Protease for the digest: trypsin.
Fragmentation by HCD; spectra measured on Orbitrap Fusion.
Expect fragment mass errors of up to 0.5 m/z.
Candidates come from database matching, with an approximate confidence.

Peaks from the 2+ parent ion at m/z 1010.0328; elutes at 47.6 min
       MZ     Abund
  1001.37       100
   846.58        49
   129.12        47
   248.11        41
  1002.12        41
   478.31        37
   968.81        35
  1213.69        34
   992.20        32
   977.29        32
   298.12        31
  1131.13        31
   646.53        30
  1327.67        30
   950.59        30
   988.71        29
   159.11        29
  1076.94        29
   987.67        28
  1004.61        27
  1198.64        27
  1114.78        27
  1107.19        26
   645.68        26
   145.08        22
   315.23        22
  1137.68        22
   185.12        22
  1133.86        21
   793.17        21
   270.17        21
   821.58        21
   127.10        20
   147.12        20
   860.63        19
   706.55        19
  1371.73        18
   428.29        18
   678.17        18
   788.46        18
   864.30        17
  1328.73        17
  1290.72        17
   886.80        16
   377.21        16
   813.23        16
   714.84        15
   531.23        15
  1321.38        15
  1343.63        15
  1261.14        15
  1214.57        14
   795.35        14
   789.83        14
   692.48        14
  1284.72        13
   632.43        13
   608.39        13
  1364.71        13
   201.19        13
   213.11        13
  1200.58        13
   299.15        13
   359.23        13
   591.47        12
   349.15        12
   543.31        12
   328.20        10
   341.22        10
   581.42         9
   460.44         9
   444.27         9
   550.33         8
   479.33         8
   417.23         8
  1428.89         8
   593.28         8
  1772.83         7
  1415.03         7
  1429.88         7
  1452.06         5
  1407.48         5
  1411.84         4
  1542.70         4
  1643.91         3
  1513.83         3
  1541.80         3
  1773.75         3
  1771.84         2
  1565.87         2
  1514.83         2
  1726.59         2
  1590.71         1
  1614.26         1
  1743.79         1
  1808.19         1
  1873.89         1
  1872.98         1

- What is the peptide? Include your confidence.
  VIDLTRNEGTVETLTETK (high, 99%)

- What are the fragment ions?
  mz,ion
147.12,y1
248.11,y2
377.21,y3
478.31,y4
591.47,y5
692.48,y6
821.58,y7
789.83,y14++
846.58,y15++
213.11,b2
328.20,b3
550.33,b10++
1198.64,b11
1327.67,b12
1428.89,b13
1541.80,b14
1771.84,b16
1872.98,b17
129.12,y1-H2O
359.23,y3-H2O
1004.61,y9-NH3
795.35,b7-NH3
1411.84,b13-NH3
185.12,a2
1513.83,a14
1001.37,precursor-H2O++
479.33,y4 isotope
1328.73,b12 isotope
1429.88,b13 isotope
1873.89,b17 isotope